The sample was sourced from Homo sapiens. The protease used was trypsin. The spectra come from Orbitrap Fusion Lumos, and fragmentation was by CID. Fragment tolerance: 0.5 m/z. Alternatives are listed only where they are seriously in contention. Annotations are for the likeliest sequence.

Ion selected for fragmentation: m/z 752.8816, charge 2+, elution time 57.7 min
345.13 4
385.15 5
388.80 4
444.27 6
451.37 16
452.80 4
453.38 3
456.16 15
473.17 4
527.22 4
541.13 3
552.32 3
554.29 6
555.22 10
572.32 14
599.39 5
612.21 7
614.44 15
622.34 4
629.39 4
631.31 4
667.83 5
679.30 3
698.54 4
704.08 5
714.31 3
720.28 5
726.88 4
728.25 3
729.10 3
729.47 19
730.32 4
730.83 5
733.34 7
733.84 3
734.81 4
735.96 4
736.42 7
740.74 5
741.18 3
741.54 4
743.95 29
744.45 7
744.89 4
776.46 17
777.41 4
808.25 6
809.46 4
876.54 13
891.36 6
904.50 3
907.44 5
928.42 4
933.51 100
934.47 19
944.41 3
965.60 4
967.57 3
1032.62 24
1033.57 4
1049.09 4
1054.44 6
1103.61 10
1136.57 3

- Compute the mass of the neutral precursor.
  1503.749 Da, i.e. (m/z − 1.00728) × 2.

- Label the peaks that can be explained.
  385.15 is b4-NH3, 451.37 is y1, 456.16 is b5-NH3, 473.17 is b5, 554.29 is b6-H2O, 555.22 is b6-NH3, 572.32 is b6, 612.21 is b7-NH3, 614.44 is y2, 629.39 is b7, 729.47 is y3, 730.32 is y3 isotope, 743.95 is precursor-H2O²⁺, 776.46 is b8, 777.41 is b8 isotope, 876.54 is y4, 891.36 is b9, 933.51 is y5, 934.47 is y5 isotope, 1032.62 is y6, 1033.57 is y6 isotope, 1054.44 is b10, 1103.61 is y7

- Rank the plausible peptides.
  QDSAAVGFDYK[TMTpro] - high

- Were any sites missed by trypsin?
  None present.